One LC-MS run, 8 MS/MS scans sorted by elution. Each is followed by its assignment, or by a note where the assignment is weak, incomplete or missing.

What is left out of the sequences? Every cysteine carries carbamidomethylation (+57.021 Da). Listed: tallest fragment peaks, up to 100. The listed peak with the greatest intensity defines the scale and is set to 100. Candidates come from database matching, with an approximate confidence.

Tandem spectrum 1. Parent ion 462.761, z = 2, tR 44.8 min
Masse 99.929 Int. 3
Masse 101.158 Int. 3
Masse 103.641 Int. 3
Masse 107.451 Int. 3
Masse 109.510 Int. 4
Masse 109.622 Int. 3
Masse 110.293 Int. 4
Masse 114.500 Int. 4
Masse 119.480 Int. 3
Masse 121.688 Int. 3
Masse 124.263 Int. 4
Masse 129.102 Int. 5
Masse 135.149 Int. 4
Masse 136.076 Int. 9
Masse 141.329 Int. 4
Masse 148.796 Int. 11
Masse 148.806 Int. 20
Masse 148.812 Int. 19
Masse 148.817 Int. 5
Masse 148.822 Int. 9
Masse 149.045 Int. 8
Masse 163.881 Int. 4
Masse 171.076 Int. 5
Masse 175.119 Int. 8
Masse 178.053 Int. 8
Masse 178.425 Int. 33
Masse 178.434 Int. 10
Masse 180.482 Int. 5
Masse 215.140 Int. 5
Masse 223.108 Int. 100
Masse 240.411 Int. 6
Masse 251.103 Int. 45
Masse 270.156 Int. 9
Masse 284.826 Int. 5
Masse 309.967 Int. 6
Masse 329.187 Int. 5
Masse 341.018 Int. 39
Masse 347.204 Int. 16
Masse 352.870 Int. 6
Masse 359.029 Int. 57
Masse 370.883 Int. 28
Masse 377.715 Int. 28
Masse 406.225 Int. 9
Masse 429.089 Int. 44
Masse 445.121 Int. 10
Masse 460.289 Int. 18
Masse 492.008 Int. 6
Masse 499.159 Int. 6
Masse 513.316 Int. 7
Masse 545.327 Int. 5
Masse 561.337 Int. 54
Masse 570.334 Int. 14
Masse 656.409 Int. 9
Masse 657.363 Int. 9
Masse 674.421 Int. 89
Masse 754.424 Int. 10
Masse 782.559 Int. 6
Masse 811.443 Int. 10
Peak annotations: Y immonium = 136.08, y1 = 175.12, internal-LT = 215.14, a2 = 223.11, b2 = 251.10, y3 = 347.20, y4 = 460.29, y5 = 561.34, y6-H2O = 656.41, y6 = 674.42
Peptide: SYLTLTAR [confident]
PTMs: none
Explained intensity: 41%

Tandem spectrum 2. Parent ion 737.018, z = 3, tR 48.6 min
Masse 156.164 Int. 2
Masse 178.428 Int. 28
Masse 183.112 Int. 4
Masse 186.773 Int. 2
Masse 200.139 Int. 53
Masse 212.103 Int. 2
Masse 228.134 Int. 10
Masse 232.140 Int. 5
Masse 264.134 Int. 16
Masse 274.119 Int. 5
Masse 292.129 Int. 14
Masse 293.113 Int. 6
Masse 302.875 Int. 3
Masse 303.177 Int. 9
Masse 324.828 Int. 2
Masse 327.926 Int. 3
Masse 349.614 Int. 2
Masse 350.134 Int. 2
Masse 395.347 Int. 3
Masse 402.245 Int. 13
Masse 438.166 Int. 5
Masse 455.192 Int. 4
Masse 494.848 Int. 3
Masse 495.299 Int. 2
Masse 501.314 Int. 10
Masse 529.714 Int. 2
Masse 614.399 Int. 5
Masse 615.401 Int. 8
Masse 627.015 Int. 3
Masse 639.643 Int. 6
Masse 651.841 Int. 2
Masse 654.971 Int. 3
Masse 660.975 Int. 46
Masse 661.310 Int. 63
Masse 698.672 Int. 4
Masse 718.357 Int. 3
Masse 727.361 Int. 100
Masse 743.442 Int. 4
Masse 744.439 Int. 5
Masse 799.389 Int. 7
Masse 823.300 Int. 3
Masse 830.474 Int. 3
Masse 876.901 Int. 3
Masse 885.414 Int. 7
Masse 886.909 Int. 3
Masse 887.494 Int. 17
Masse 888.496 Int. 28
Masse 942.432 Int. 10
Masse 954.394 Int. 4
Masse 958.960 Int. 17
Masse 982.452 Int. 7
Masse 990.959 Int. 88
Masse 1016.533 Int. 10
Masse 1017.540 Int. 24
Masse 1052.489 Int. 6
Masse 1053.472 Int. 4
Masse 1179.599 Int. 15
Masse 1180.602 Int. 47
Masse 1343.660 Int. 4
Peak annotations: a2 = 200.14, b2 = 228.13, y17+++ = 660.98, y17+++ iso1 = 661.31, y18+++ = 698.67, y13++ = 799.39, y15-NH3++ = 876.90, y15++ = 885.41, y16++ = 942.43, y17-CH4SO++ = 958.96, y17-NH3++ = 982.45, y17++ = 990.96
Peptide: NLPNGDFRYTTTM[Oxidation]GVNTYK at M+1 [tentative]

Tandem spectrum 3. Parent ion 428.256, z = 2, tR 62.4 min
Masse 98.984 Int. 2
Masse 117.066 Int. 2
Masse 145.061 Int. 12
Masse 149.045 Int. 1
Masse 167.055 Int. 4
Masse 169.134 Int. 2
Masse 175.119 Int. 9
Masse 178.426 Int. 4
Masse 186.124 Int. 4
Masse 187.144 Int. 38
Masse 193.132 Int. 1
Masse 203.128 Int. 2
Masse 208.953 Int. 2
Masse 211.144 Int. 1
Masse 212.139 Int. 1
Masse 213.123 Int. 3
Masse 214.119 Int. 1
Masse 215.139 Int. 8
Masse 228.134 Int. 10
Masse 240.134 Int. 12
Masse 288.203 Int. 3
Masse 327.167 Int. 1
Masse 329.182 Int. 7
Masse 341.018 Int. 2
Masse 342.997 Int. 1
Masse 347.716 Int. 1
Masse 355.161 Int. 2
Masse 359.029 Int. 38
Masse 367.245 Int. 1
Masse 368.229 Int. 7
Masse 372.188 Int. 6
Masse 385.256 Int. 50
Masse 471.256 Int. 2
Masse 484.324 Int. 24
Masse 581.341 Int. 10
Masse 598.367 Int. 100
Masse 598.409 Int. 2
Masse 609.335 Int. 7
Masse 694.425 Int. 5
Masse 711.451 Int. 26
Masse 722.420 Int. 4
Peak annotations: a1 = 117.07, b1 = 145.06, y1 = 175.12, internal-NV-CO = 186.12, internal-PL = 211.14, internal-NV = 214.12, internal-IN = 228.13, b2-H2O = 240.13, y2 = 288.20, y6-NH3++ = 347.72, b3-NH3 = 355.16, y3-H2O = 367.25, y3-NH3 = 368.23, b3 = 372.19, y3 = 385.26, b4 = 471.26, y4 = 484.32, y5-NH3 = 581.34, y5 = 598.37, y6-NH3 = 694.43, y6 = 711.45
Peptide: [Carbamyl]-TINVPLR [fairly confident]
PTMs: carbamylation on the N-terminus
Explained intensity: 68%
From protein: Complement C1q subcomponent subunit B (C1QB, P02746)
Position in protein: 129-135

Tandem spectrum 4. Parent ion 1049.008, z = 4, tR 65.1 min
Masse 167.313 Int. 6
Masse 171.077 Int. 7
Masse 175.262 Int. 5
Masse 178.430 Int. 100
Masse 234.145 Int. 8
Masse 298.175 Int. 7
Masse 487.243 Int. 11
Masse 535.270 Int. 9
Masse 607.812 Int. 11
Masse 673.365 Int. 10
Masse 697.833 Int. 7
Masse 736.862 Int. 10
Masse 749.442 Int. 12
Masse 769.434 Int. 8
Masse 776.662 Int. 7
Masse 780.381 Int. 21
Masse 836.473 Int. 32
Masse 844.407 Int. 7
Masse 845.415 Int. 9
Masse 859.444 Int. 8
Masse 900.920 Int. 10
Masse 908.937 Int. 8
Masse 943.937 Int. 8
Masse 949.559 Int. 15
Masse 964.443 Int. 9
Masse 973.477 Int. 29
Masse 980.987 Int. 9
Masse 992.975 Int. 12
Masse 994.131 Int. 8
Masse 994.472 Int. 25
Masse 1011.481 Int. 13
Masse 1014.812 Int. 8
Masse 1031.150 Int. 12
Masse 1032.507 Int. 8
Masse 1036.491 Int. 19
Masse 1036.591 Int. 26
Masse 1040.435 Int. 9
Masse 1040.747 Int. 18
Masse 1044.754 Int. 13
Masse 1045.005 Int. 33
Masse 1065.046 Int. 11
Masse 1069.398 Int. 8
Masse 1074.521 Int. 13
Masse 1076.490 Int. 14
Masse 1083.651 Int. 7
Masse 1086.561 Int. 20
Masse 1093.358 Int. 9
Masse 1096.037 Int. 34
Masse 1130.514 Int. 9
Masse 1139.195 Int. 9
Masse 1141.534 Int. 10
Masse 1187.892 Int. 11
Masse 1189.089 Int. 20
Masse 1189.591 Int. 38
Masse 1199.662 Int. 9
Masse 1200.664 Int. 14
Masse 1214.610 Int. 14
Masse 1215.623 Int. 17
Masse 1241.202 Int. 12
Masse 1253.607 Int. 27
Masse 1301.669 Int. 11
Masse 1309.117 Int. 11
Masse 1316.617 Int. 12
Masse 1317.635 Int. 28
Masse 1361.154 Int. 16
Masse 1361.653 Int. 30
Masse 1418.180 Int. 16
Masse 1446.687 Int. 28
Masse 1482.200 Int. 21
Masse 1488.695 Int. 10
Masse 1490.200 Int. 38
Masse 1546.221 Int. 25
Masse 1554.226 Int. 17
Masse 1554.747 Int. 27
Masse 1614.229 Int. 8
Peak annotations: y2 = 234.15, b8++ = 487.24, b9-NH3++ = 535.27, b10++ = 607.81, b5 = 673.37, b13++ = 736.86, y7 = 749.44, b14++ = 780.38, y8 = 836.47, b15++ = 844.41, y16++ = 859.44, b16++ = 908.94, b17-NH3++ = 943.94, y9 = 949.56, b8 = 973.48, y18++ = 980.99, b18-H2O++ = 992.98, y29+++ = 1036.49, y10 = 1036.59, parent-NH3++++ = 1044.75, parent-NH3++++ iso1 = 1045.01, b9 = 1086.56, y20++ = 1096.04, y22++ = 1189.09, y22++ iso1 = 1189.59, y11 = 1199.66, b10 = 1214.61, b10 iso1 = 1215.62, y23++ = 1253.61, y24-NH3++ = 1309.12, y24++ = 1317.64, y25++ = 1361.15, y25++ iso1 = 1361.65, y26++ = 1418.18, y27++ = 1446.69, b27-H2O++ = 1488.70, y28++ = 1490.20, y29++ = 1554.23, b29-NH3++ = 1614.23
Peptide: VQW[Dioxidation]KVDNALQSGNSQESVTEQDSKDSTYSLSSTLTLSK [fairly confident]
PTMs: dioxidation on W3
Explained intensity: 58%

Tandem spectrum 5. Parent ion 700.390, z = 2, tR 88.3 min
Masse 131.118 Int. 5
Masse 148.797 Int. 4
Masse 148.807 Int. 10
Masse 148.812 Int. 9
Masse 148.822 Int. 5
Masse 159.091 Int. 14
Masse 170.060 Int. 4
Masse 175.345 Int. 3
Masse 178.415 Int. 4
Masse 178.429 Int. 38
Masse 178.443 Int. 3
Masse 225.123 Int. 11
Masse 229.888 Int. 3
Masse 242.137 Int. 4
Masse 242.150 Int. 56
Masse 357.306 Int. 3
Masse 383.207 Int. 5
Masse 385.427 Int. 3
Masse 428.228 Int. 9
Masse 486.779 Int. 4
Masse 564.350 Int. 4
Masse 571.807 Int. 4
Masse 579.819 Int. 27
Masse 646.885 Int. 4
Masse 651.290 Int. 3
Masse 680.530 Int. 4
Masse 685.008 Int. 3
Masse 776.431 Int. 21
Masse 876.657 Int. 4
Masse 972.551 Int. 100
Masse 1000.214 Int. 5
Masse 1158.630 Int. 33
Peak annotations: W immonium = 159.09, b2-NH3 = 225.12, b2 = 242.15, internal-WPV = 383.21, b3 = 428.23, y8++ = 486.78, y4 = 564.35, y9++ = 579.82, y6 = 776.43, y8 = 972.55, y9 = 1158.63
Peptide: LQWPVPDIYLR [leaning]

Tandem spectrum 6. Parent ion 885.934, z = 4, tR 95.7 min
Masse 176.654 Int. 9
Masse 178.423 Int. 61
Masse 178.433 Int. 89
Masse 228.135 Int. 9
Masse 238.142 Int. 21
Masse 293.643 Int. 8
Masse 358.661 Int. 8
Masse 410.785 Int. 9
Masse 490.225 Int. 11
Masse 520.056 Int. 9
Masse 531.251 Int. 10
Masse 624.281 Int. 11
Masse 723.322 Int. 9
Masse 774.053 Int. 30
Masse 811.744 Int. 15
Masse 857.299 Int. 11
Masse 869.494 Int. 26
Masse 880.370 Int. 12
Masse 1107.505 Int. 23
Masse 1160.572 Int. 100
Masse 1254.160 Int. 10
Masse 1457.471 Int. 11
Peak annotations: y21+++ = 774.05, y22+++ = 811.74, b8 = 880.37, b10 = 1107.51, y21++ = 1160.57
Peptide: QSM[Oxidation]TLSSEVQIPDFDVDLGTILRVNDESTEGK at M+1 [tentative]

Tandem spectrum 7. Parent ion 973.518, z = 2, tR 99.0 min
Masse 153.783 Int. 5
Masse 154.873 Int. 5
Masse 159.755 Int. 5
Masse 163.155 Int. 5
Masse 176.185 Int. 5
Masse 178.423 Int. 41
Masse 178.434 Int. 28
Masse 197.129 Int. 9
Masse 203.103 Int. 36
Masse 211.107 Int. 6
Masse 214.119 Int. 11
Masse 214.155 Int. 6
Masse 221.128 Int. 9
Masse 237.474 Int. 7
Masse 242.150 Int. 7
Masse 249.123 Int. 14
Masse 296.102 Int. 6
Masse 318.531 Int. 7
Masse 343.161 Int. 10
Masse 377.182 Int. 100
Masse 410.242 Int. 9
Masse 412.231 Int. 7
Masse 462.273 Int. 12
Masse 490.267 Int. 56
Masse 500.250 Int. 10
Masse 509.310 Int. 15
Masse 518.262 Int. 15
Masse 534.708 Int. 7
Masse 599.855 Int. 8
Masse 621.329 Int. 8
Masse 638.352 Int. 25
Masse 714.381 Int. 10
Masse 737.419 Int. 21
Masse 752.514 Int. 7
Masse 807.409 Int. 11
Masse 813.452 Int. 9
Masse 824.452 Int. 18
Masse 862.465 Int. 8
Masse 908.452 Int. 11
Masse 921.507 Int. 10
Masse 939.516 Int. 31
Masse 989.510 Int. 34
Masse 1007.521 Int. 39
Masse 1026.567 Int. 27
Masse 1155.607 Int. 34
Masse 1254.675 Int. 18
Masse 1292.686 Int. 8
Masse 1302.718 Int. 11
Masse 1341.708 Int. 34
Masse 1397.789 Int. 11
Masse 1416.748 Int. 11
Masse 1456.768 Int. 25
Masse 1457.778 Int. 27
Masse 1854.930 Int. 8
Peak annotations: internal-VP = 197.13, y2 = 203.10, internal-VN = 214.12, internal-QI-CO = 214.16, a2 = 221.13, internal-QI = 242.15, b2 = 249.12, internal-NVE = 343.16, b3 = 377.18, internal-PVVN = 410.24, a4 = 462.27, b4 = 490.27, internal-PVVNV = 509.31, internal-PGYTV = 518.26, internal-PVVNVE = 638.35, b7 = 807.41, y8-H2O = 824.45, b8 = 908.45, y9-H2O = 921.51, y9 = 939.52, b9-H2O = 989.51, b9 = 1007.52, b12 = 1302.72, y13-H2O = 1341.71, b13 = 1416.75, y14 = 1456.77, y14 iso1 = 1457.78
Peptide: TFQIPGYTVPVVNVEVSP [confident]
PTMs: none
Explained intensity: 65%
From protein: Apolipoprotein B-100 (APOB, P04114)
Position in protein: 3245-3262

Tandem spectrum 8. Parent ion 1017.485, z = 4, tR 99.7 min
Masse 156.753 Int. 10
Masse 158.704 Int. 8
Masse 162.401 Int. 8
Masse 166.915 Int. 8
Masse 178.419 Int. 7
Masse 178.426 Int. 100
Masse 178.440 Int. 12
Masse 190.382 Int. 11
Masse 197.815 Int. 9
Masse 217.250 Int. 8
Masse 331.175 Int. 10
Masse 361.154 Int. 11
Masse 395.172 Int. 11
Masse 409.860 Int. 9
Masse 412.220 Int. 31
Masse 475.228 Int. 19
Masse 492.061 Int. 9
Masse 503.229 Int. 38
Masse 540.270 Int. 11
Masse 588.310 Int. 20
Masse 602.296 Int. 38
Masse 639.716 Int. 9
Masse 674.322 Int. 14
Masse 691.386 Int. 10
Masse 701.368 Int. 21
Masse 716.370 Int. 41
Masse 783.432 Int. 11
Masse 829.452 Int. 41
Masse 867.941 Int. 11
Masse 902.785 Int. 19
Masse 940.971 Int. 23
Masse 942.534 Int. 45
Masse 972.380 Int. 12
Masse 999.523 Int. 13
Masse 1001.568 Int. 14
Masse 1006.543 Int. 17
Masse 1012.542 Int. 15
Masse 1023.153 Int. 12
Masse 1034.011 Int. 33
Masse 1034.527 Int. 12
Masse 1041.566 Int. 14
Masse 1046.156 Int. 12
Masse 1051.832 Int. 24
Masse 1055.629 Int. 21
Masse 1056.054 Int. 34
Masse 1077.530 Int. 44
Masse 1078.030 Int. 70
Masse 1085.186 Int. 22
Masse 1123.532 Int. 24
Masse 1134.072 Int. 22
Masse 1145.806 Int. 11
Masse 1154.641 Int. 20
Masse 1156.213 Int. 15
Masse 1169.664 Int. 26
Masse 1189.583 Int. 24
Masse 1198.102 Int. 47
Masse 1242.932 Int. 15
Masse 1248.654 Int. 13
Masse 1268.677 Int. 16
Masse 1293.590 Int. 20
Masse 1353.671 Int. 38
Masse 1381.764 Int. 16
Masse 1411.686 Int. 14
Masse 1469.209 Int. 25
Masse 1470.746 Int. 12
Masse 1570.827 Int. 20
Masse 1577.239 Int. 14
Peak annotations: internal-TCV = 361.15, internal-FVNN = 475.23, b4 = 503.23, y9++ = 540.27, b5 = 602.30, b6 = 701.37, y23+++ = 902.79, y16++ = 940.97, y17++ = 1034.01, y18++ = 1077.53, y18++ iso1 = 1078.03, y19++ = 1134.07, y20-NH3++ = 1189.58, y20++ = 1198.10, y23++ = 1353.67
Peptide: [Carbamyl]-VTCVVVDVSEDDPDVQISWFVNNVEVHTAQTQTHR [doubtful]

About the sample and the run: The material is from Homo sapiens. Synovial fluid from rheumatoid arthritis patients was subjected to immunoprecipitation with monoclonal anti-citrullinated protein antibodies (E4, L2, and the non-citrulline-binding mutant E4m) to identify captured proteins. The sample: material: synovial fluid, immunoprecipitated; clinical group: rheumatoid arthritis. The peptides come from proteins digested with trypsin. Fragmentation was carried out by HCD, with Orbitrap Fusion Lumos as the instrument.